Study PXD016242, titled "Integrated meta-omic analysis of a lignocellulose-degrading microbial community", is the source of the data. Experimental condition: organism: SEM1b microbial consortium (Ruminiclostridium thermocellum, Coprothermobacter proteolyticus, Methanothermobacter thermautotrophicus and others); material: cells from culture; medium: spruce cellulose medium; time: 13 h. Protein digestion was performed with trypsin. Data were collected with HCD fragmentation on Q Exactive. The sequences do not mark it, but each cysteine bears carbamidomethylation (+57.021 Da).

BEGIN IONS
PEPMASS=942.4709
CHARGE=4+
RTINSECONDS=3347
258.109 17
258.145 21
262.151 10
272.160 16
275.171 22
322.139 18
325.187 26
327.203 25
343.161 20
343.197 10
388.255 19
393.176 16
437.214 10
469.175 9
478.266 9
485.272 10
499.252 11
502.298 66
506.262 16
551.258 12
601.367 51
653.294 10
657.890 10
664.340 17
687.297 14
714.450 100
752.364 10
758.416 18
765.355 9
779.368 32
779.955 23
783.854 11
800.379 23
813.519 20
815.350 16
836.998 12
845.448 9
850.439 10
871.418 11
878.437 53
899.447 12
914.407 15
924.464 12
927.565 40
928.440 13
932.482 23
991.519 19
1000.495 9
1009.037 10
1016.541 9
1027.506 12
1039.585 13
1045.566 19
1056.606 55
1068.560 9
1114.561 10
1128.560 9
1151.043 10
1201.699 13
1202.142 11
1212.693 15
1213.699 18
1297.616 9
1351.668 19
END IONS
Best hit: no confident match
Measured neutral mass: 3765.854 Da